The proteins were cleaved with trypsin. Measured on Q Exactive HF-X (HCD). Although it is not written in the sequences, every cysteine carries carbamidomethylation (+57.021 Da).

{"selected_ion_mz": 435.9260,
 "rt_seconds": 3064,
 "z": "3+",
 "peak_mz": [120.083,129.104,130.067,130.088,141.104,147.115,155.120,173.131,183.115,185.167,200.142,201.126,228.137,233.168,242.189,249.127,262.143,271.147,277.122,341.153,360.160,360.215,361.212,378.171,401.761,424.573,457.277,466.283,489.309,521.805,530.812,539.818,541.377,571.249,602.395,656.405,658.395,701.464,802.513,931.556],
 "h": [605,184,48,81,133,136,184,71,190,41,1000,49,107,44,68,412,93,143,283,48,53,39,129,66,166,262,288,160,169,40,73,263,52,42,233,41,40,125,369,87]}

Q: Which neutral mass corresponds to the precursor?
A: 1304.756 Da, obtained as 3 × (m/z − 1.00728).

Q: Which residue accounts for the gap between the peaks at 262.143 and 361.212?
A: Observed difference: 99.069. Matching residue: valine (V). Residue mass: 99.068.

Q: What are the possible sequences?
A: NIFETVIKVDK (almost certain, 99%)

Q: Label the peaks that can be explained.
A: immonium F 120.083 | y(1)-H2O 129.104 | y(1)-NH3 130.088 | y(1) 147.115 | int(TV-CO) 173.131 | int(TV-H2O) 183.115 | a(2) 200.142 | int(TV) 201.126 | b(2) 228.137 | int(IK) 242.189 | int(FE-CO) 249.127 | y(2) 262.143 | int(FE) 277.122 | int(FET-H2O) 360.160 | y(9)+++ 360.215 | y(3) 361.212 | int(FET) 378.171 | y(7)++ 401.761 | y(8)-H2O++ 457.277 | y(8)++ 466.283 | y(4) 489.309 | y(9)-H2O++ 530.812 | y(9)++ 539.818 | y(5) 602.395 | y(6) 701.464 | y(7) 802.513 | y(8) 931.556